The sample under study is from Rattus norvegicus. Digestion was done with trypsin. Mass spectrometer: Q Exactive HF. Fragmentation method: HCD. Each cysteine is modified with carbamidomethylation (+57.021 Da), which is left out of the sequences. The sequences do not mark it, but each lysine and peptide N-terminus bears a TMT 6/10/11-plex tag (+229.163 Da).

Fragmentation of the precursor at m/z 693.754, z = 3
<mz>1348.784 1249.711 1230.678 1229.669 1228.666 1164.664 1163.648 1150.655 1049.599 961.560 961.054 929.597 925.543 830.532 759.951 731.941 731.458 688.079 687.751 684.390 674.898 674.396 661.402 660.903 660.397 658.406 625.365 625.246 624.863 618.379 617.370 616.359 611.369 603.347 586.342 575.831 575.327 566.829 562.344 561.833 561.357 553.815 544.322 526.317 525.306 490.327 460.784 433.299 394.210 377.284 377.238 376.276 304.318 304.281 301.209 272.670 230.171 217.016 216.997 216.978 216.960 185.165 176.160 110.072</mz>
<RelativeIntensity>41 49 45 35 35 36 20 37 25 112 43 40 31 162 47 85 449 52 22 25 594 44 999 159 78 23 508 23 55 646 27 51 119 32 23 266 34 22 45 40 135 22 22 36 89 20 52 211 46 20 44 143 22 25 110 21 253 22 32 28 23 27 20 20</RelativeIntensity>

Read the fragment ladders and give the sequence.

With m/z 693.754 and charge 3+, the precursor has a neutral mass of 2078.240 Da.

From the C-terminus, the y series, with water plus one proton (19.018) as its origin:
y1 376.276: +357.258 = K(+229.16)
y2 433.299: +57.023 = G
y3 561.357: +128.058 = Q
y4 618.379: +57.022 = G
y5 731.458: +113.079 = L/I
y6 830.532: +99.074 = V
y7 929.597: +99.065 = V
Beyond the last y ion, up to the whole peptide (MH+): 1149.65 = a gap, not read here

b series from the N-terminal end, starting value H+ (1.007):
b1 377.238: +376.231 = F with the terminal +229.16
b 1049.599: +672.361 = a gap, not read here
b 1150.655: +101.056 = T
b 1249.711: +99.056 = V
b 1348.784: +99.073 = V

Putting the steps together: F{672.361}TVVLGQGK. This is not a full sequence. Mass does not tell L from I, so L stands for either.

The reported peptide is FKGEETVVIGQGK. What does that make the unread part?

K[TMT6plex]GEE accounts for the 672.361 gap (calc. 672.365).
The whole peptide comes to 2078.234 Da, against 2078.240 measured.

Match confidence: near certain
Assignments: y1 = 376.276 | y2 = 433.299 | y3 = 561.357 | y4 = 618.379 | y5 = 731.458 | y6 = 830.532 | y7 = 929.597 | b1 = 377.238 | b4++ = 460.784 | b5 = 1049.599 | b5++ = 525.306 | b6 = 1150.655 | b6++ = 575.831 | b7 = 1249.711 | b7++ = 625.365 | b8 = 1348.784 | b8++ = 674.898 | b10++ = 759.951 | y3-NH3++ = 272.670 | b6-H2O++ = 566.829 | b7-H2O++ = 616.359 | prec-H2O+++ = 687.751 | prec-NH3+++ = 688.079 | cleaved tag = 230.171